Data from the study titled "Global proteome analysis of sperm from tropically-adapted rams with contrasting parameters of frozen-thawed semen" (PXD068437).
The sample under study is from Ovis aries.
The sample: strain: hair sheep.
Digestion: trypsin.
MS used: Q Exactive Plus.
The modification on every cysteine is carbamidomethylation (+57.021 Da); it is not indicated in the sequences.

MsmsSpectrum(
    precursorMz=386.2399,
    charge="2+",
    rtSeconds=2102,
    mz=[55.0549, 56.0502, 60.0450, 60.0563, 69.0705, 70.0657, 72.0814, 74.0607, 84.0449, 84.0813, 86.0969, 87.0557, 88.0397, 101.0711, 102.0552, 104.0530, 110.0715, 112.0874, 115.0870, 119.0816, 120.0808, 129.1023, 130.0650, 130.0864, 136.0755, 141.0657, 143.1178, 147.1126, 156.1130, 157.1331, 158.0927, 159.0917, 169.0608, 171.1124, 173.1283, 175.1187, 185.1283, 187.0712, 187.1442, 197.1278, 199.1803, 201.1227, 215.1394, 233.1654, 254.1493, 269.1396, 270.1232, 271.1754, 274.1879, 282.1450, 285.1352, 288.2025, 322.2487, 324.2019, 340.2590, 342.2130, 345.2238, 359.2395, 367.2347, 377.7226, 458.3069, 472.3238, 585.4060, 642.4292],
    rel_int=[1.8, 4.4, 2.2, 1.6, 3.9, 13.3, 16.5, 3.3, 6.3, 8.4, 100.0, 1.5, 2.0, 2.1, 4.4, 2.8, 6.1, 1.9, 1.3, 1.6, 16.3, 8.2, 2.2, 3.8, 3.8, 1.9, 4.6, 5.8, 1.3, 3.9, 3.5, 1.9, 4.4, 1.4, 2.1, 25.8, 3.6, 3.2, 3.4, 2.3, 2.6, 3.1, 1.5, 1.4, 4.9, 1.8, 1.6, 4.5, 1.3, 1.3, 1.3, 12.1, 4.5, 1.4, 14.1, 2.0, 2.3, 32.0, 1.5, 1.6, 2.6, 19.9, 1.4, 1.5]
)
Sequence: EGIIALR
P(correct): 99%
Competing matches: none
Modifications: none
Elemental formula: C34H62N10O10
Calculated mass: 770.4650 Da
Matched intensity: 58%
Bond coverage: 6 of 6
Neutral mass: 770.465 Da
Residues the ladder does not order: none
Peak labels:
| m/z | ion |
|---|---|
| 84.0449 | imm(E-18) |
| 86.0969 | imm(L/I) |
| 102.0552 | a(1) |
| 112.0874 | imm(R-17) |
| 143.1178 | int GI-28 |
| 157.1331 | int IA-28 |
| 158.0927 | y(1)-17 |
| 169.0608 | b(2)-18 |
| 171.1124 | int GI |
| 175.1187 | y(1) |
| 185.1283 | int IA |
| 187.0712 | b(2) |
| 271.1754 | y(2)-17 |
| 282.1450 | b(3)-18 |
| 288.2025 | y(2) |
| 342.2130 | y(3)-17 |
| 359.2395 | y(3) |
| 377.7226 | parent-17^2+ |
| 472.3238 | y(4) |
| 585.4060 | y(5) |
| 642.4292 | y(6) |